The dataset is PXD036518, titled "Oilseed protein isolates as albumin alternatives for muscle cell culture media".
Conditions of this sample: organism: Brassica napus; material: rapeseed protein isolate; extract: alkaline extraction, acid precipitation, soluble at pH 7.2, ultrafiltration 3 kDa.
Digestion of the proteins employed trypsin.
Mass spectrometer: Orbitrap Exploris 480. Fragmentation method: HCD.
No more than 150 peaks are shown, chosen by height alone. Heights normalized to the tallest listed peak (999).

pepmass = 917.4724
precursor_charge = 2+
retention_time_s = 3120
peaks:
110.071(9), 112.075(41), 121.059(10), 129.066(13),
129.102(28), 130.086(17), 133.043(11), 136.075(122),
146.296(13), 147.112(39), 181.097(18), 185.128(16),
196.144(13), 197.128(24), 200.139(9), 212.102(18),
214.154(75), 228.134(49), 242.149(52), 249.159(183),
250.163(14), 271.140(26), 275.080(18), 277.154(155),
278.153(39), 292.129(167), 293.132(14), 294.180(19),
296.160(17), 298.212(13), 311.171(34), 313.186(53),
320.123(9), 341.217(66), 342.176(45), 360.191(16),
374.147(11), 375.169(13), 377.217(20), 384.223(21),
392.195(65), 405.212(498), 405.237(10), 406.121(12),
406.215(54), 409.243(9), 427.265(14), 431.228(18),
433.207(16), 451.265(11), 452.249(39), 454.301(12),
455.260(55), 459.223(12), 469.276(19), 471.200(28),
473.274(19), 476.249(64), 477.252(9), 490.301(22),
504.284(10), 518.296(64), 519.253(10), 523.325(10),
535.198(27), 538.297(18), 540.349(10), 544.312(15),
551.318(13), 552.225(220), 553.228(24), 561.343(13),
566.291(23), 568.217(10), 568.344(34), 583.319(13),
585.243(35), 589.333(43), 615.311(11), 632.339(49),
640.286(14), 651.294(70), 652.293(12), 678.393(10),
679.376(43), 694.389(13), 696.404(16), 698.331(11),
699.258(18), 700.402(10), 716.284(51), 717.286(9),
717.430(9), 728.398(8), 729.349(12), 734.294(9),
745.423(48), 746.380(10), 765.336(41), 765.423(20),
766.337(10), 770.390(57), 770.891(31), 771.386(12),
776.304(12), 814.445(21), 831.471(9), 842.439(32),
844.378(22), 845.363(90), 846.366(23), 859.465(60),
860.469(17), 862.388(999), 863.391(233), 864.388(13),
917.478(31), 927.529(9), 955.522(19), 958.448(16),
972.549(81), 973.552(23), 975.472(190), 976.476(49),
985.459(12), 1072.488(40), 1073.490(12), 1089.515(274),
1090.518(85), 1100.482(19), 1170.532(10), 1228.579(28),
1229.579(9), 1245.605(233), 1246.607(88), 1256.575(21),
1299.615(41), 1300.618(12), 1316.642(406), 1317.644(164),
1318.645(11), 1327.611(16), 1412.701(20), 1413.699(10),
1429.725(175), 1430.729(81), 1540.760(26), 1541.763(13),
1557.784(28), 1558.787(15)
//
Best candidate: IYQIAK[Formyl]NLPNVC[Carbamidomethyl]NMK
Chance of being right: 90%
PTMs: formylation on K6 and carbamidomethylation on C12
Chemical formula: C80H132N22O23S2
Calculated monoisotopic mass: 1832.9277 Da
Precursor mass error: +1.4 ppm
Matched intensity: 87%
Cleavages seen: 13 of 14
Order not fixed by the main ion series: I1-Y2
Fragment annotation:
y7: 862.388
b3: 405.212
y11: 1316.642
y9: 1089.515
y7 13C: 863.391
y10: 1245.605
y4: 552.225
y8: 975.472
a2: 249.159
y12: 1429.725
internal YQ: 292.129
y11 13C: 1317.644
b2: 277.154
Imm-Y: 136.075
y7-NH3: 845.363
y10 13C: 1246.607
y9 13C: 1090.518
y12 13C: 1430.729
b8: 972.549
internal QI-CO: 214.154
y5: 651.294
internal IAK[Formyl]: 341.217
y3: 392.195
internal YQIA: 476.249
b4: 518.296
b7: 859.465
b13-NH3^2+: 770.390
internal IAK[Formyl]N: 455.260
b3 13C: 406.215
internal QIA: 313.186
internal QI: 242.149
internal PNVC[Carbamidomethyl]NM: 716.284
internal AK[Formyl]: 228.134
y8 13C: 976.476
b6: 745.423
internal AK[Formyl]N: 342.176
b5: 589.333
y11-NH3: 1299.615
y6: 765.336
y9-NH3: 1072.488
y1: 147.112
y2: 278.153
internal PNVC[Carbamidomethyl]N: 585.243
internal PNV: 311.171
b7-NH3: 842.439
b13-NH3^2+ 13C: 770.891
y13: 1557.784
y1-H2O: 129.102
internal PNVC[Carbamidomethyl]: 471.200
y10-NH3: 1228.579
y4-NH3: 535.198
internal K[Formyl]N: 271.140
y13-NH3: 1540.760
y4 13C: 553.228
y7-NH3 13C: 846.366
b8 13C: 973.552
a4: 490.301
internal K[Formyl]NL: 384.223
y12-NH3: 1412.701
a3: 377.217
internal QIAK[Formyl]: 469.276
b8-NH3: 955.522
internal C[Carbamidomethyl]N: 275.080
internal PN: 212.102
b7 13C: 860.469
y1-NH3: 130.086
y8-NH3: 958.448
internal IA: 185.128
y13 13C: 1558.787
internal YQ 13C: 293.132
a2 13C: 250.163
y3-NH3: 375.169
y13-NH3 13C: 1541.763
y7 13C2: 864.388
b10-H2O^2+: 583.319
y5 13C: 652.293
b13-NH3^2+ 13C2: 771.386
y11-NH3 13C: 1300.618
y9-NH3 13C: 1073.490
internal C[Carbamidomethyl]NM: 406.121
y11 13C2: 1318.645
Imm-C(cam): 133.043
internal NVC[Carbamidomethyl]: 374.147
y12-NH3 13C: 1413.699
y6 13C: 766.337
a6: 717.430
internal YQIA 13C: 477.252
y10-NH3 13C: 1229.579
internal PNVC[Carbamidomethyl]NM 13C: 717.286
internal AK[Formyl]-CO: 200.139
a7: 831.471
b6-NH3: 728.398